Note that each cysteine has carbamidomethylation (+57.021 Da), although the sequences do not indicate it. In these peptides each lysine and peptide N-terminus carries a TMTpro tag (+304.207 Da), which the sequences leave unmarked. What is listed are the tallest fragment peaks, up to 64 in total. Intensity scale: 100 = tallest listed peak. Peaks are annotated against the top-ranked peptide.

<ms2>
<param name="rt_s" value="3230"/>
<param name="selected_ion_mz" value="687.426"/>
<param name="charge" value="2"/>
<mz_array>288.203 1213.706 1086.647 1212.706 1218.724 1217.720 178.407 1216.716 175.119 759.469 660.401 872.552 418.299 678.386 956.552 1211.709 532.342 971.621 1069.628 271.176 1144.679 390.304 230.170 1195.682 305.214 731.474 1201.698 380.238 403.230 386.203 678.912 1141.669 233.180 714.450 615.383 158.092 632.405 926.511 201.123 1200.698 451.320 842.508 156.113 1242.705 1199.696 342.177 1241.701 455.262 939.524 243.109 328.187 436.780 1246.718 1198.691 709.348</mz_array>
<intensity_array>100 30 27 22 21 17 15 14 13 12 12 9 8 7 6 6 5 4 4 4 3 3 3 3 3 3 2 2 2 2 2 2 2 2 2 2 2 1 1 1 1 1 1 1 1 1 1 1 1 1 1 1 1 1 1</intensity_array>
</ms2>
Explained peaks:
175.12: y1 +R
288.20: y2 +I
403.23: y3 +D
615.38: y5 +LV
714.45: y6 +V
842.51: y7 +Q
956.55: y8 +N
418.30: b1 +L
532.34: b2 +N
660.40: b3 +Q
759.47: b4 +V
872.55: b5 +L
971.62: b6 +V
1086.65: b7 +D
158.09: y1-NH3
271.18: y2-NH3
386.20: y3-NH3
939.52: y8-NH3
1069.63: b7-NH3
390.30: a1
632.41: a3
731.47: a4
678.91: precursor-NH3 2+
243.11: internal NQ
328.19: internal LVD
342.18: internal NQV
455.26: internal NQVL
305.21: intact tag
Putative peptide: LNQVLVDIR
Assignment confidence: near certain, 99%
Other candidates: none in contention
Modifications: only the fixed ones; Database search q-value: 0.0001; Protein's organism: Homo sapiens; Measured neutral mass: 1372.837 Da

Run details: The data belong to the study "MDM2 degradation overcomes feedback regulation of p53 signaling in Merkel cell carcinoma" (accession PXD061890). The origin of the sample is Homo sapiens. Digest: trypsin. For these measurements the instrument was Orbitrap Fusion Lumos and fragmentation was done by HCD.